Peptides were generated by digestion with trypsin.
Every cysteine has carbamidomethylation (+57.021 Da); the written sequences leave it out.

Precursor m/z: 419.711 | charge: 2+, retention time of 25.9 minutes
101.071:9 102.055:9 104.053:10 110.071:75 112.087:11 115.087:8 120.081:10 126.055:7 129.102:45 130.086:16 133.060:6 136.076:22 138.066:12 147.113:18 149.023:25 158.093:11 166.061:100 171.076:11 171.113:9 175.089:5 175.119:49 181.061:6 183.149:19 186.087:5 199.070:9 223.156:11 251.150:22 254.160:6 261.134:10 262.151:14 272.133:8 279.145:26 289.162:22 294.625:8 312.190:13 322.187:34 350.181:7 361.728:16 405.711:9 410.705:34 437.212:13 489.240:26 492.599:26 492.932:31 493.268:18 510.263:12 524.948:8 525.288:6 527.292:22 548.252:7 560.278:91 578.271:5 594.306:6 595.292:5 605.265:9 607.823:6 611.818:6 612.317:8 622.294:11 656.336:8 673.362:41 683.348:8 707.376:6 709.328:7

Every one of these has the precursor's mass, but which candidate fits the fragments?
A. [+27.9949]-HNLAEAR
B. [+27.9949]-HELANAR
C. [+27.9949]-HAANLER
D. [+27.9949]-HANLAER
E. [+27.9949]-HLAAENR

Which one? E, [+27.9949]-HLAAENR.

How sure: 90%
Assigned peaks: b1 at 166.061 | y5 at 560.278 | imm. H at 110.071 | y1 at 175.119 | y6 at 673.362 | a3 at 322.187 | precursor-H2O(2+) at 410.705 | b2 at 279.145 | y4 at 489.240 | y2 at 289.162 | a2 at 251.150 | a1 at 138.066 | y1-NH3 at 158.093 | imm. R-NH3 at 112.087 | b2-H2O at 261.134 | imm. E at 102.055 | y2-NH3 at 272.133 | y6-NH3 at 656.336 | b3 at 350.181